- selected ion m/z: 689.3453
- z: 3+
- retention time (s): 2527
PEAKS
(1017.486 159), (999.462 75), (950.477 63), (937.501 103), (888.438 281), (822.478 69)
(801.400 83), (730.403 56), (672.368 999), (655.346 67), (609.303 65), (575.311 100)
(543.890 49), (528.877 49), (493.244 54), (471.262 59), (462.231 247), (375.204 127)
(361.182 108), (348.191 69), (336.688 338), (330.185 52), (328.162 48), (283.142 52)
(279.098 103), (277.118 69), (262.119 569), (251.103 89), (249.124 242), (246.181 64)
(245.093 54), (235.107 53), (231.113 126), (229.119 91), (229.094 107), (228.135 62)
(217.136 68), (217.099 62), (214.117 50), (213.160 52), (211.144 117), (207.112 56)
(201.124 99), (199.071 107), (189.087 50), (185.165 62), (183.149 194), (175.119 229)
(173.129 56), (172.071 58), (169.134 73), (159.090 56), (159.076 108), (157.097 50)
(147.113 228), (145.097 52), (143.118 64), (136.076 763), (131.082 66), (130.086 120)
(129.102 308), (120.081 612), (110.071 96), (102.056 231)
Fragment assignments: imm. E 102.056, imm. F 120.081, internal GV-CO 129.102, internal TG-CO 131.082, imm. Y 136.076, internal GV 157.097, internal TG 159.076, internal NG 172.071, y1 175.119, internal PL-CO 183.149, internal VE-CO 201.124, internal YA-CO 207.112, internal PL 211.144, internal GGV 214.117, internal NI 228.135, internal NGG 229.094, internal VE 229.119, internal YA 235.107, b2-NH3 245.093, b2 262.119, internal NGGV 328.162, y6^2 336.688, internal IYA 348.191, y3 361.182, b3 375.204, y4 462.231, y5 575.311, b5 609.303, y6-NH3 655.346, y6 672.368, y7 801.400, y8 888.438, b9 950.477, y9-H2O 999.462, y9 1017.486
Leading candidate: FNIYAINGGVESEPLTGER
P(correct): 0.99
Could also be: nothing close
Modified residues: none | Theoretical neutral mass: 2065.0116 Da | Cleavages seen: 12 of 18 | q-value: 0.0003 | Measured neutral mass: 2065.014 Da

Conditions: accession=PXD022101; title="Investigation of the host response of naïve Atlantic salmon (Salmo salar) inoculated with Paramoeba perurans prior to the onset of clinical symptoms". Species sampled: Salmo salar. The sample: material: blood serum. enzyme=trypsin. Run on Q Exactive, fragmented with HCD.